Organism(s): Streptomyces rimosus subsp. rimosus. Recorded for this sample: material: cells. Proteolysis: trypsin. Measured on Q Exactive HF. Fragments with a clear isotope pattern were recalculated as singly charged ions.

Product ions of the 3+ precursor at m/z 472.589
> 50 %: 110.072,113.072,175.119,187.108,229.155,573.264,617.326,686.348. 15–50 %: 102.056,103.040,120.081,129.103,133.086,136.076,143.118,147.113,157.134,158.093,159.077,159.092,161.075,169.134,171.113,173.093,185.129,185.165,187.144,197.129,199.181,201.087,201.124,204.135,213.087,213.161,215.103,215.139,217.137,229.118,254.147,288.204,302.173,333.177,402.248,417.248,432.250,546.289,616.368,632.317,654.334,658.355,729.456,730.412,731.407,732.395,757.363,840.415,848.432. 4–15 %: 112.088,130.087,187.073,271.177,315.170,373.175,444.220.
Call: RDTAELLAEELR
Match confidence: high, 99%
Molecular formula: C59H102N18O22
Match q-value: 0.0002
Stretches of unproven order: R1-A4
Fragment matches:
mz,ion
102.056,imm E
112.088,imm R-NH3
158.093,y1-NH3
175.119,y1
271.177,y2-NH3
288.204,y2
417.248,y3
444.220,b4
546.289,y4
573.264,b5
617.326,y5
658.355,a6
686.348,b6
730.412,y6